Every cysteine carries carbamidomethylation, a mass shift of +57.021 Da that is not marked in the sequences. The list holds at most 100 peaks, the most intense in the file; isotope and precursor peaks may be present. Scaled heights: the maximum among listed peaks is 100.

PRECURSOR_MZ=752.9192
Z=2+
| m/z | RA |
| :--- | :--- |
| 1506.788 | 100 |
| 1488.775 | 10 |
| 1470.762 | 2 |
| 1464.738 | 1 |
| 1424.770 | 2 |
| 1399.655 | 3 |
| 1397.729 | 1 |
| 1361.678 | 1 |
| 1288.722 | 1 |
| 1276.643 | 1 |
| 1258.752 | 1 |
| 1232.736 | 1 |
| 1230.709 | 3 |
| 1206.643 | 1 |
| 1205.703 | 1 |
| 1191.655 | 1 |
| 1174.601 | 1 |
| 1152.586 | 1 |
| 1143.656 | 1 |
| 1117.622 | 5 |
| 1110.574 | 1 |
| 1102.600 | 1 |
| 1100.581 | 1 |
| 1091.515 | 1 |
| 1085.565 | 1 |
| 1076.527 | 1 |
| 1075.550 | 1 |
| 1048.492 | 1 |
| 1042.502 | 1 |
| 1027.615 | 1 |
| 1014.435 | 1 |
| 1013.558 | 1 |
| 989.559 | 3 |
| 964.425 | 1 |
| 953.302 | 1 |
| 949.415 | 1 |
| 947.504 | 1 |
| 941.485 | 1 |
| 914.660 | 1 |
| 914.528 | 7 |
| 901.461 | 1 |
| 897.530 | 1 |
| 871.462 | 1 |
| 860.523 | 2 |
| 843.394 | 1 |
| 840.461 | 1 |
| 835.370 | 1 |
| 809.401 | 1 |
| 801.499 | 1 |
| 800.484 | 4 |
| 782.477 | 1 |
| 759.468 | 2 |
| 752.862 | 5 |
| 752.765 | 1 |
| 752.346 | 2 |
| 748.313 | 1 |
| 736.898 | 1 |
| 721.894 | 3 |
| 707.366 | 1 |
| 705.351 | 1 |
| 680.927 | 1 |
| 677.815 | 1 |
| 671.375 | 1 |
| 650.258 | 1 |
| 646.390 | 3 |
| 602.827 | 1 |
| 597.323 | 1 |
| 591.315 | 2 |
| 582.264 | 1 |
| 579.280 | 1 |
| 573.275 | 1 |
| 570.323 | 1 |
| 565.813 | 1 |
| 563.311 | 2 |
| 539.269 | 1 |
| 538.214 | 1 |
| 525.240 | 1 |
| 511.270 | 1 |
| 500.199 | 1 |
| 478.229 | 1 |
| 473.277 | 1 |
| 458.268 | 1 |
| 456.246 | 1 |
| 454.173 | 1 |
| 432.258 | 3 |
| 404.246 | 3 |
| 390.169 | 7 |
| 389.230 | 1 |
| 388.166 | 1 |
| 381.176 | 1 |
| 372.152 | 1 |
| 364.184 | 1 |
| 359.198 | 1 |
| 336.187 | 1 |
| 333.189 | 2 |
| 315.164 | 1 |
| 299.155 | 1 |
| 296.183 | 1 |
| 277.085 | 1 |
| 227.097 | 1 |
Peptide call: K[Lactyl]YNINPVSLTVGK
Reliability: about even
Neutral mass: 1503.824 Da
Identified fragments:
336.187 → a2
364.184 → b2
404.246 → y4
478.229 → b3
563.311 → a4
591.315 → b4
705.351 → b5
782.477 → y8-H2O
800.484 → y8
901.461 → b7
914.528 → y9
1027.615 → y10

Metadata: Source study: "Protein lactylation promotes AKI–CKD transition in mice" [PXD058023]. The sample analysed here came from Mus musculus. Experimental condition: material: kidney. Proteins were cut into peptides with trypsin. Instrument | timsTOF Pro. Peaks come from MaxQuant's processed lists, in which most multiply charged fragments are given as 1+.